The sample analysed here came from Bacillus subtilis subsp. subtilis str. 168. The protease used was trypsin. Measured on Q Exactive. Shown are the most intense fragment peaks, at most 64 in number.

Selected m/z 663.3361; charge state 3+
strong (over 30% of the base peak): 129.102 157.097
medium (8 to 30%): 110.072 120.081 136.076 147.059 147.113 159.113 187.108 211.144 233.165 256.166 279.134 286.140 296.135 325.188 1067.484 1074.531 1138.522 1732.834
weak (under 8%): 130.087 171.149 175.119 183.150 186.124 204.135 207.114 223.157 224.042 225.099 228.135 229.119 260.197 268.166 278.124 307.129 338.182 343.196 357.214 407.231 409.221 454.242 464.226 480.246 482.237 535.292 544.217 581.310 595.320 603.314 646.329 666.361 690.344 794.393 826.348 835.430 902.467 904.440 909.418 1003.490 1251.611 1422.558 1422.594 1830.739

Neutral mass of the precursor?
By the relation M = (m/z − 1.00728) × 3, M is 1986.986 Da.

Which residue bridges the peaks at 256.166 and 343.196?
The observed gap, 87.030, agrees with the residue mass of serine (S), 87.032.

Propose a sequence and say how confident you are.
GVVSVASHIAGTDMQQM(+15.99)IK (prob. 99%)

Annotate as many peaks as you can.
129.102 a(2)
157.097 b(2)
1138.522 y(10)
110.072 immonium H
187.108 internal VS
147.113 y(1)
1732.834 y(16)
1067.484 y(9)
296.135 internal ASH
256.166 b(3)
1074.531 y(10)-64
325.188 b(4)-18
159.113 internal VS-28
130.087 y(1)-17
409.221 internal ASHI
1251.611 y(11)
260.197 y(2)
225.099 internal SH
1003.490 y(9)-64
794.393 y(6)
338.182 internal SHI
407.231 y(3)
535.292 y(4)
357.214 internal VSVA
278.124 internal ASH-18
909.418 y(7)
343.196 b(4)
646.329 y(5)-17

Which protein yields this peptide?
4-hydroxy-tetrahydrodipicolinate synthase (dapA, Q04796), residues 203 to 221.

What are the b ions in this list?
b2, b3 and b4.